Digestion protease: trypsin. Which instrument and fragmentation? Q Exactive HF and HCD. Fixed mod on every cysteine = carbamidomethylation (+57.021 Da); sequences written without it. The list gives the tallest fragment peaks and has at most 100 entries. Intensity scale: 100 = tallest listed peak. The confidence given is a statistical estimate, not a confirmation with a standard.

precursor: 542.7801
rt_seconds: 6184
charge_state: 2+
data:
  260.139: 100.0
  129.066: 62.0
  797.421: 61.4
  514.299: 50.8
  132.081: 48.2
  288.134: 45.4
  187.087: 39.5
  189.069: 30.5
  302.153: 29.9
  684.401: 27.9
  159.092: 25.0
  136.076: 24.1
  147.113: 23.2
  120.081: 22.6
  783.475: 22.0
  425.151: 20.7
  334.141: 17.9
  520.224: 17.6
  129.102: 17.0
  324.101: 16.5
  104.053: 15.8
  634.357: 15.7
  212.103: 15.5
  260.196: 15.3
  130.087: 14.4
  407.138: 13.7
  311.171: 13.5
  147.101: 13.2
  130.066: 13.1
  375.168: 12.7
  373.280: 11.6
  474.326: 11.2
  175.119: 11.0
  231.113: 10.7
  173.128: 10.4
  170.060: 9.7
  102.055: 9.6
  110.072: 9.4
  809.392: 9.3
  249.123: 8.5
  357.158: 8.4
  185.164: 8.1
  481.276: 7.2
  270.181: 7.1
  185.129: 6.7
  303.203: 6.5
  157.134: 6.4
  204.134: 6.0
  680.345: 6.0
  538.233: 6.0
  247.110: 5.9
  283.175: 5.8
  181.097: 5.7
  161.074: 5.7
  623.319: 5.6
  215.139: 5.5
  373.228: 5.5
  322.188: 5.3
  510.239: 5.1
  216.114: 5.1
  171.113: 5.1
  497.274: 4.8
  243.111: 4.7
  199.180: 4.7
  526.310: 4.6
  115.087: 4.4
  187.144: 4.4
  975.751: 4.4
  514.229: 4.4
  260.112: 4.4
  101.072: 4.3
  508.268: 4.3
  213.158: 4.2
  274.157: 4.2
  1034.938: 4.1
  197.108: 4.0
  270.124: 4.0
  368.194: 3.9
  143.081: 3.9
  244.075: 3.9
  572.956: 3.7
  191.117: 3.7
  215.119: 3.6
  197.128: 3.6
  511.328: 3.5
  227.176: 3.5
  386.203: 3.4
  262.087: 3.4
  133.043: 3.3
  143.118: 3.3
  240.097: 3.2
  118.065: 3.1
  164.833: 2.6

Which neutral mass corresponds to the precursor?
Evaluating 2 × (m/z − 1.00728) gives 1083.546 Da.

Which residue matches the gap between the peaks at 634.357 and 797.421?
That is a gap of 163.064, so it matches tyrosine (Y) (residue mass 163.063).

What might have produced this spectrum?
TWYCTLLK
How sure: 99%

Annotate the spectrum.
m/z 129.102: y1-18
m/z 130.087: y1-17
m/z 133.043: C(cam) immonium
m/z 136.076: Y immonium
m/z 147.113: y1
m/z 159.092: W immonium
m/z 260.139: a2
m/z 260.196: y2
m/z 270.124: b2-18
m/z 288.134: b2
m/z 357.158: internal CTL-18
m/z 373.280: y3
m/z 375.168: internal CTL
m/z 407.138: internal YCT-18
m/z 425.151: internal YCT
m/z 474.326: y4
m/z 538.233: internal YCTL
m/z 634.357: y5
m/z 797.421: y6

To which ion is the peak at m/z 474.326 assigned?
The peak at m/z 474.326 is y4: the last 4 residues (TLLK), charge 1+.